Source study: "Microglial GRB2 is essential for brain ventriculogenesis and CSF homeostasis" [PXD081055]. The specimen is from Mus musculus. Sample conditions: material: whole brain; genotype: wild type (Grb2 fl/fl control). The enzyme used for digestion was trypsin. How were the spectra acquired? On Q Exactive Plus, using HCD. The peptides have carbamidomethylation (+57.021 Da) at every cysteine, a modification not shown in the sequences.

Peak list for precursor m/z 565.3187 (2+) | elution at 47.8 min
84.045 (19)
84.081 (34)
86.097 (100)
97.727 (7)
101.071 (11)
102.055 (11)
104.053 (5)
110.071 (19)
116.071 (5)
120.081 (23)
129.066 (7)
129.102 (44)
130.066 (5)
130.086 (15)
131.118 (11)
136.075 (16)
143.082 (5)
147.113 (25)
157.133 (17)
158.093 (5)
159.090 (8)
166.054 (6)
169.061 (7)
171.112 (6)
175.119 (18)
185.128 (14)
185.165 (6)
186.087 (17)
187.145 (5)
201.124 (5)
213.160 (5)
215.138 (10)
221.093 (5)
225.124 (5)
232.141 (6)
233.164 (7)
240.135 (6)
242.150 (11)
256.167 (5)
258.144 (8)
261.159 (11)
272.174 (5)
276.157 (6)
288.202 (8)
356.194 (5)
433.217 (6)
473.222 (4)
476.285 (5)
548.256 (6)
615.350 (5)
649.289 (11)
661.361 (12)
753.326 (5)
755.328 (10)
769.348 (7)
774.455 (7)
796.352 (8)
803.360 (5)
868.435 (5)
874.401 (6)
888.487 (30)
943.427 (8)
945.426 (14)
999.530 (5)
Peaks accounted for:
- imm. L/I, 86.10
- y8, 888.49
- imm. Q-NH3, 84.05
- y1, 175.12
- y6, 661.36
- b2, 242.15
- imm. Q, 101.07
- y2, 288.20
- y7, 774.46
- b2-NH3, 225.12
- b3, 356.19
- y4, 476.29
- y9-NH3, 999.53
- y1-NH3, 158.09
Best match: IQNLNASTIR
Chance of being right: 0.99
PTMs: none
Molecular formula: C47H84N16O16
Mass error: -2.0 ppm
Share of listed intensity explained: 33%
Bond coverage: 6 of 9
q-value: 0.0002
Neutral mass: 1128.623 Da